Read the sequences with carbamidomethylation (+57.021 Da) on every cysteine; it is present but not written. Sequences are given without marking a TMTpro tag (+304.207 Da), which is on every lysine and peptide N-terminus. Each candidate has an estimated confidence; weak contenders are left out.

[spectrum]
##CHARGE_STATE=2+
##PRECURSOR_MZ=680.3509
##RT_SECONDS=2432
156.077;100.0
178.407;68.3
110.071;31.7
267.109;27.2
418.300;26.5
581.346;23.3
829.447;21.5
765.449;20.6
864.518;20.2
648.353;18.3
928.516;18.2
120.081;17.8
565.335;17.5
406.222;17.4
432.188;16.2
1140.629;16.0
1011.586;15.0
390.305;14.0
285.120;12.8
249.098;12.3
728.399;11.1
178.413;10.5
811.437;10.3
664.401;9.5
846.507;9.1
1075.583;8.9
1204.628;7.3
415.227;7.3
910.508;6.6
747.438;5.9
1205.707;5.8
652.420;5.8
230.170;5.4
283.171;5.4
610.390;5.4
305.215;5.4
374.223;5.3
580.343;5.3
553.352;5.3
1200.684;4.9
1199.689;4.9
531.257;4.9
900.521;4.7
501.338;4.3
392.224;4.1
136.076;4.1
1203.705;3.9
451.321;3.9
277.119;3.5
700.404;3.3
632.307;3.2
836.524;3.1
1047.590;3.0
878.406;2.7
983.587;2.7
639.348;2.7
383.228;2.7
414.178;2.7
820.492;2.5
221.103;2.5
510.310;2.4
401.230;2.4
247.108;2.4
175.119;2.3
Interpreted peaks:
156.08 → y1
285.12 → y2
432.19 → y3
531.26 → y4
632.31 → y5
418.30 → b1
565.34 → b2
728.40 → b3
829.45 → b4
928.52 → b5
1075.58 → b6
1204.63 → b7
267.11 → y2-H2O
414.18 → y3-H2O
878.41 → y7-CH4SO
501.34 → b2-CH4SO
664.40 → b3-CH4SO
765.45 → b4-CH4SO
811.44 → b4-H2O
864.52 → b5-CH4SO
910.51 → b5-H2O
1011.59 → b6-CH4SO
1140.63 → b7-CH4SO
390.31 → a1
700.40 → a3
900.52 → a5
1047.59 → a6
648.35 → parent-CH4SO++
277.12 → int(FE)
110.07 → Imm-H
120.08 → Imm-F
136.08 → Imm-Y
305.22 → whole tag
Proposed peptides:
* IM[+15.9949]YTVFEH - very high
Modifications: oxidation on M2; Elemental formula: C57[13C]7H95N11[15N]2O17S; Theoretical neutral mass: 1358.6865 Da; Share of listed intensity explained: 67%; Species: Homo sapiens; Peptide ends: one end was not made by the enzyme

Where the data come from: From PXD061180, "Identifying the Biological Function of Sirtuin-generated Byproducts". Derived from Homo sapiens. Protease used: trypsin. The measurements used Orbitrap Fusion Lumos as the mass spectrometer and HCD for fragmentation.